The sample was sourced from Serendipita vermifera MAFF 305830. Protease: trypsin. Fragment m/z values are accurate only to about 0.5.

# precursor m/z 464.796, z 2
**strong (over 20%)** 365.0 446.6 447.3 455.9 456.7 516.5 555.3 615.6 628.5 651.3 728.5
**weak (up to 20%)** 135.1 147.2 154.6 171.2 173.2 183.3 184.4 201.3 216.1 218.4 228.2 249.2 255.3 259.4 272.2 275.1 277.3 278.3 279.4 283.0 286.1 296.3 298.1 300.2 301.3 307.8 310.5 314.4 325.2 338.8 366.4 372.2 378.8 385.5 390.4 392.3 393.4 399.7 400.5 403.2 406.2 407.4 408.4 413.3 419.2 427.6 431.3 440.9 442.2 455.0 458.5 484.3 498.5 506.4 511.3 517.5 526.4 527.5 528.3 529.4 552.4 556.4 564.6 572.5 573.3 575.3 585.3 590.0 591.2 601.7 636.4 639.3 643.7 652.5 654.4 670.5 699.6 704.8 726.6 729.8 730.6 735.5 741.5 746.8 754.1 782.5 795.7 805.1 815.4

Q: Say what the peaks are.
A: 147.2 [y1], 275.1 [y3], 403.2 [y4], 516.5 [y5], 615.6 [y6], 728.5 [y7], 365.0 [y7 2+], 815.4 [y8], 201.3 [b2], 413.3 [b4], 526.4 [b5], 654.4 [b6], 782.5 [b8], 296.3 [b3-H2O], 636.4 [b6-H2O], 173.2 [a2], 455.9 [parent-H2O 2+], 456.7 [parent-NH3 2+], 517.5 [y5 13C]

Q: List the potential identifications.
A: LSIVIQGAK
Assignment confidence: 99%
Other contenders: none in contention

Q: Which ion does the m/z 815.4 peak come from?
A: That peak, m/z 815.4, is y8: the last 8 residues (SIVIQGAK), charge 1+.

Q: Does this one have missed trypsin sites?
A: It has none.